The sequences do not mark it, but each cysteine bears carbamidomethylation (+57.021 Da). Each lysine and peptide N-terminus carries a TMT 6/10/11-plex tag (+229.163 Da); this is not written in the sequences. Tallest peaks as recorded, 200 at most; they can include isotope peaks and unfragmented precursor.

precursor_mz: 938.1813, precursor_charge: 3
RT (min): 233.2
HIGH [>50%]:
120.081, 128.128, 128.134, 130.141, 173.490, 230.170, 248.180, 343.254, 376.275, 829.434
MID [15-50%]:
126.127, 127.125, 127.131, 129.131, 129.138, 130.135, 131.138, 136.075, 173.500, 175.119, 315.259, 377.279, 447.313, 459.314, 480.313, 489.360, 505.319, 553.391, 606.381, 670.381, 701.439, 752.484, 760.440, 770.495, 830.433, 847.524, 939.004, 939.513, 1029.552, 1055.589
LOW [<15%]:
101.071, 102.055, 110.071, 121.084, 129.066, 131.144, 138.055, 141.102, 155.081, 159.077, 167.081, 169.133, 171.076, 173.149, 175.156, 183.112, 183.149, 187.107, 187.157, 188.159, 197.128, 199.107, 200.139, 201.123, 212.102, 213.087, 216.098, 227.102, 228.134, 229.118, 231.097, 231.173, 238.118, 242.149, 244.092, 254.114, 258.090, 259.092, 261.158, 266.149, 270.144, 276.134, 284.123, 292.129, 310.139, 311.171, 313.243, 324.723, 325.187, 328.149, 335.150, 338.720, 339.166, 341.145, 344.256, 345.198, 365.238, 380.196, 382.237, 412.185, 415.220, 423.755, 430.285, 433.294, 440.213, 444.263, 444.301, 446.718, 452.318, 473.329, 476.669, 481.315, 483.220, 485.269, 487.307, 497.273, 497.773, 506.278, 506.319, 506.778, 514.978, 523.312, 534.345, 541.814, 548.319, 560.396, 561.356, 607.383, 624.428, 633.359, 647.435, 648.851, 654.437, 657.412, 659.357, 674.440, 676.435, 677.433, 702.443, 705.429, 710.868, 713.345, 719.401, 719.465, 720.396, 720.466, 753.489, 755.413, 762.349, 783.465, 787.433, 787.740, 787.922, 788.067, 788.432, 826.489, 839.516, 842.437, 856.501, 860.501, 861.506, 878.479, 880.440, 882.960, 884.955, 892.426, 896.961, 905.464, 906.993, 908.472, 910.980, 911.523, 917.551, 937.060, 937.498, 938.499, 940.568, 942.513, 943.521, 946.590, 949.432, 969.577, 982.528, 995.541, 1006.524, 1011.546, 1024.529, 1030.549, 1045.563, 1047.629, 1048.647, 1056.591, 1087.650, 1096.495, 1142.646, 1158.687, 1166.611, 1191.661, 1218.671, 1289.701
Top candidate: LPLAQSTDYGANLQTVQLFM[Oxidation]K
Probability: 0.99
PTMs: oxidation on M20
Formula: C121[13C]8H208N28[15N]2O37S
Monoisotopic mass: 2811.5246 Da
Share of listed intensity explained: 46%
Bond coverage: 13 of 20
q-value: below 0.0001
Matched peaks: 101.07 -> imm Q; 120.08 -> imm F; 121.08 -> imm F 13C; 126.13 -> reporter; 127.13 -> reporter; 127.13 -> reporter; 128.13 -> reporter; 128.13 -> reporter; 129.13 -> reporter; 129.14 -> reporter; 130.14 -> reporter; 130.14 -> reporter; 131.14 -> reporter; 131.14 -> reporter; 136.08 -> imm Y; 230.17 -> whole tag; 231.17 -> whole tag 13C; 292.13 -> internal YGA; 315.26 -> a1; 343.25 -> b1; 344.26 -> b1 13C; 376.28 -> y1; 377.28 -> y1 13C; 459.31 -> y2-64; 497.27 -> internal PLAQS; 506.28 -> y2-17; 523.31 -> y2; 553.39 -> b3; 606.38 -> y3-64; 607.38 -> y3-64 13C; 624.43 -> b4; 670.38 -> y3; 719.47 -> y4-64; 720.47 -> y4-64 13C; 752.48 -> b5; 753.49 -> b5 13C; 783.47 -> y4; 839.52 -> b6; 847.52 -> y5-64; 911.52 -> y5; 940.57 -> b7; 946.59 -> y6-64; 1055.59 -> b8; 1056.59 -> b8 13C; 1218.67 -> b9

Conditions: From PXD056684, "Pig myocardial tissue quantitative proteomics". The sample is from Sus scrofa domesticus. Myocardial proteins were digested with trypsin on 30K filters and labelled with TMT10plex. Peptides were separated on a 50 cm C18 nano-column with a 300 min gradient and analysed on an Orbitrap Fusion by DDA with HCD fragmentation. Sample conditions: strain: Large White; material: myocardial tissue. Protein cleavage by trypsin. The peptide ions were fragmented by HCD; the mass spectrometer was Orbitrap Fusion.